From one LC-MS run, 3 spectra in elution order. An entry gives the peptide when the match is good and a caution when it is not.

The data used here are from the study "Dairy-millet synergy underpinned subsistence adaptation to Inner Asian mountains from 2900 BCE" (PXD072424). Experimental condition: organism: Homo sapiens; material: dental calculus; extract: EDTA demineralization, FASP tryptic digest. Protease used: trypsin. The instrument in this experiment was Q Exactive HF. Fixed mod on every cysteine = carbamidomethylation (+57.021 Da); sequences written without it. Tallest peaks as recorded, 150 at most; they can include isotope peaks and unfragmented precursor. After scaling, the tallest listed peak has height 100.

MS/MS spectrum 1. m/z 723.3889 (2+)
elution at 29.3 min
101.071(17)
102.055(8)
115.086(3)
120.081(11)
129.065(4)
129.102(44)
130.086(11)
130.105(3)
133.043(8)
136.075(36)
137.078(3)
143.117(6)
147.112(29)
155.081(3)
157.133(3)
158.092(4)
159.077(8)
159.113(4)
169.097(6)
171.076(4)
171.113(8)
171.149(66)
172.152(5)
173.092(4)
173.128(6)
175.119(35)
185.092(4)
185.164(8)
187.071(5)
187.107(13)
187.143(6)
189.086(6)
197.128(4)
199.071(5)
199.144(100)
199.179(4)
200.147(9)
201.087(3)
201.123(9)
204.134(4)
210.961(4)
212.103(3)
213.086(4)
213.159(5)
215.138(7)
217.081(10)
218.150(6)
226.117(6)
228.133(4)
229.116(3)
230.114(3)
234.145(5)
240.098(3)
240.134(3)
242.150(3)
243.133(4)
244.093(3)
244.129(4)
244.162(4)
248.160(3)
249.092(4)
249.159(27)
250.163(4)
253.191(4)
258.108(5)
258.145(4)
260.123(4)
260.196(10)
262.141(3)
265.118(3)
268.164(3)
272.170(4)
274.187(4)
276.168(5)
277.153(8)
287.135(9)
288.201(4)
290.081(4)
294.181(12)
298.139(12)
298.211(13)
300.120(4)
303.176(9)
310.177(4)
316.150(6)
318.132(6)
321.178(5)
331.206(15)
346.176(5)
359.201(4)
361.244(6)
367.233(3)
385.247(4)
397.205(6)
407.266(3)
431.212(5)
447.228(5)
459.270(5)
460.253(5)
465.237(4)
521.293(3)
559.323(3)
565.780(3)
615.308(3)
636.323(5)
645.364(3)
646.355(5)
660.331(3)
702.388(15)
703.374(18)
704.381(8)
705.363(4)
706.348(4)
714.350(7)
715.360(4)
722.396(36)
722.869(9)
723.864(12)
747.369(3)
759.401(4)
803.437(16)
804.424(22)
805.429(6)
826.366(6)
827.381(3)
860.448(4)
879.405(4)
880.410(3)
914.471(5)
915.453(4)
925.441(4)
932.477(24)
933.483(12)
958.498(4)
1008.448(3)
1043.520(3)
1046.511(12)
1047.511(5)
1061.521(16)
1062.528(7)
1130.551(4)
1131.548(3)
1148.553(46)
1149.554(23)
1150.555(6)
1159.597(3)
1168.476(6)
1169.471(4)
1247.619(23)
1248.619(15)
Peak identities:
175.119 y1 +R
274.187 y2 +V
331.206 y3 +G
460.253 y4 +Q[Deamidated]
559.323 y5 +V
646.355 y6 +S
703.374 y7 +G
804.424 y8 +T
932.477 y9 +Q
1061.521 y10 +E
1148.553 y11 +S
1247.619 y12 +V
199.144 b2 +VV
298.211 b3 +V
385.247 b4 +S
158.092 y1-NH3
914.471 y9-H2O
915.453 y9-NH3
1043.520 y10-H2O
1130.551 y11-H2O
565.780 y11-H2O++
615.308 y12-H2O++
367.233 b4-H2O
171.149 a2
159.077 int TG
159.113 int VS-CO
169.097 int VS-H2O
187.071 int Q[Deamidated]G
187.107 int VS
189.086 int SE-CO
199.071 int SE-H2O
201.123 int VQ[Deamidated]-CO
212.103 int QT-H2O
217.081 int SE
226.117 int GSV-H2O
229.116 int VQ[Deamidated]
230.114 int QT
240.098 int EQ-H2O
244.129 int GSV
258.108 int EQ
287.135 int QTG
298.139 int VSE-H2O
316.150 int VSE
101.071 imm(Q)
102.055 imm(E)
172.152 a2 isotope
200.147 b2 isotope
704.381 y7 isotope
805.429 y8 isotope
933.483 y9 isotope
1062.528 y10 isotope
1131.548 y11-H2O isotope
1149.554 y11 isotope
1150.555 y11 2nd isotope
1248.619 y12 isotope
Peptide call: VVVSEQTGSVQ[Deamidated]GVR
Match confidence: good
Theoretical neutral mass: 1444.7522 Da | Bond coverage: 12 of 13 | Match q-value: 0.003 | Observed mass: 1444.763 Da

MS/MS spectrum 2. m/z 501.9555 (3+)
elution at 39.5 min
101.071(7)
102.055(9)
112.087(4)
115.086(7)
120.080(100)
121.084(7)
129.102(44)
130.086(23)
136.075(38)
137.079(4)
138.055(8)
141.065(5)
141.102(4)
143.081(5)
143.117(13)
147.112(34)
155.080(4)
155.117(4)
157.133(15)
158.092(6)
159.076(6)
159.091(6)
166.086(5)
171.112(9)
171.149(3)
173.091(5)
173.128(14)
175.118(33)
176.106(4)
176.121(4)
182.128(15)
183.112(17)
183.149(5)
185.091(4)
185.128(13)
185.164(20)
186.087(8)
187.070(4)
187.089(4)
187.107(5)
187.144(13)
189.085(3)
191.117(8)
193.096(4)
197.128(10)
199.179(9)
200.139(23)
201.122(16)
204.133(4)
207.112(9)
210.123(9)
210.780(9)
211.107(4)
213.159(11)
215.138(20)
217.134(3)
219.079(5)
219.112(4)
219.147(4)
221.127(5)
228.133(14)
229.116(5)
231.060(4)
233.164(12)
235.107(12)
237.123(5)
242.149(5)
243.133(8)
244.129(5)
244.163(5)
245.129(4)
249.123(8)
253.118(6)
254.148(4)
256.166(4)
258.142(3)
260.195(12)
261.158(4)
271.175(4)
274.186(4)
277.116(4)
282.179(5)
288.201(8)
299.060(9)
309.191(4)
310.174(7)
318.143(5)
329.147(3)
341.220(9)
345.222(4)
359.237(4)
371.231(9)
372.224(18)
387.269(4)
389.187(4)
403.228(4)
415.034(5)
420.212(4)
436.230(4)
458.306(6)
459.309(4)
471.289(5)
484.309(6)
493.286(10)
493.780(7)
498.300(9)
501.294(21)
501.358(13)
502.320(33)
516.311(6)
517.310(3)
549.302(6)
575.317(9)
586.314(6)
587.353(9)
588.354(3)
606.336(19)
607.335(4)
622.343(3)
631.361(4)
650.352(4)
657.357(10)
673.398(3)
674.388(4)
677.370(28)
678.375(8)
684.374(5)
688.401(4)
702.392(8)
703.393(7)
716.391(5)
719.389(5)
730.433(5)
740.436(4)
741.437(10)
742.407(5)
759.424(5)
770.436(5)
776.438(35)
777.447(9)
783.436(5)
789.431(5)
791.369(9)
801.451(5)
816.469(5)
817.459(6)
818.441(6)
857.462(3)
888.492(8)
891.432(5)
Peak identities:
147.112 y1 +K
260.195 y2 +L
204.133 y3++ +F
650.352 y5 +QN[Deamidated]
631.361 y10++
243.133 b2 +EL
498.300 b4 +VR
549.302 b9++
129.102 y1-H2O
130.086 y1-NH3
102.055 a1
215.138 a2
101.071 imm(Q)
112.087 imm(R-NH3)
120.080 imm(F)
121.084 imm(F) isotope
Peptide call: ELVRKDLQN[Deamidated]FLK
Match confidence: speculative
Competing matches: ELVRKDLQ[Deamidated]NFLK [speculative]
The peaks do not settle the modification site.
Observed mass: 1502.845 Da

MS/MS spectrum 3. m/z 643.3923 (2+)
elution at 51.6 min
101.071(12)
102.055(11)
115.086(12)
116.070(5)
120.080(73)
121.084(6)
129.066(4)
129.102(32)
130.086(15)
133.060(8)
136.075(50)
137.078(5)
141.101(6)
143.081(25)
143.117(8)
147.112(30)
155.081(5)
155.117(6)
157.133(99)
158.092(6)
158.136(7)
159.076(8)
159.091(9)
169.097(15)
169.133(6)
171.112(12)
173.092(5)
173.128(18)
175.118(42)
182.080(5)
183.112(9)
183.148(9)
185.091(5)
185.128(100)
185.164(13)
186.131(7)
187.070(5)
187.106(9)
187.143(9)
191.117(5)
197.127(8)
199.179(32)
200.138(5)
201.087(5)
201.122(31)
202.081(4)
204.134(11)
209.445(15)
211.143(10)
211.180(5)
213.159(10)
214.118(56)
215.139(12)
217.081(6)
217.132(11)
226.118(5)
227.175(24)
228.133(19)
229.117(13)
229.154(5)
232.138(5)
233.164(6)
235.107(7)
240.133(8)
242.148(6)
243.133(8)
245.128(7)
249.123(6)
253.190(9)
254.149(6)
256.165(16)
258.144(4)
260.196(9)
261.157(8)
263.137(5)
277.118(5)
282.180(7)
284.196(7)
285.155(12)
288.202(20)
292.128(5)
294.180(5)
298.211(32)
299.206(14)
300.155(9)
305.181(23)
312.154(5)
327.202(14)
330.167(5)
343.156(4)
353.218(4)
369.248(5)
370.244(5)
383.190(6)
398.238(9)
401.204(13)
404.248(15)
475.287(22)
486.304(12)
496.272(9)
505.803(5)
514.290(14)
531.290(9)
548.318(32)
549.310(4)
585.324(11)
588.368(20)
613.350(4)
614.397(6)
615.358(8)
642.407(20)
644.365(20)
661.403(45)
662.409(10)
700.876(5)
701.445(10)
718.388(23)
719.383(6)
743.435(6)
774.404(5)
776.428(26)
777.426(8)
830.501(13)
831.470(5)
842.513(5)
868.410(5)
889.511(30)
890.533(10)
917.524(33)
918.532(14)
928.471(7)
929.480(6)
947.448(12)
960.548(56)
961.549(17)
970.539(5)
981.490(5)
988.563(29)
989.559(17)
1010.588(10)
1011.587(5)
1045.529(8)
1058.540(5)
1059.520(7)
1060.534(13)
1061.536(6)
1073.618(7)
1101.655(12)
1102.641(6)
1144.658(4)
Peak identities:
147.112 y1 +K
204.134 y2 +G
305.181 y3 +T
404.248 y4 +V
475.287 y5 +A
588.368 y6 +I
701.445 y7 +I
830.501 y8 +E
917.524 y9 +S
988.563 y10 +A
1101.655 y11 +L
185.128 b2 +AL
298.211 b3 +L
369.248 b4 +A
585.324 b6 +SE
129.102 y1-H2O
130.086 y1-NH3
187.106 y2-NH3
157.133 a2
240.133 int VTG-H2O
258.144 int VTG
284.196 int IAV
312.154 int SEI-H2O
330.167 int SEI
401.204 int LASE
102.055 imm(E)
158.136 a2 isotope
186.131 b2 isotope
918.532 y9 isotope
989.559 y10 isotope
Peptide call: ALLASEIIAVTGK
Match confidence: firm
Theoretical neutral mass: 1284.7653 Da | Bond coverage: 11 of 12 | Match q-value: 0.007 | Observed mass: 1284.770 Da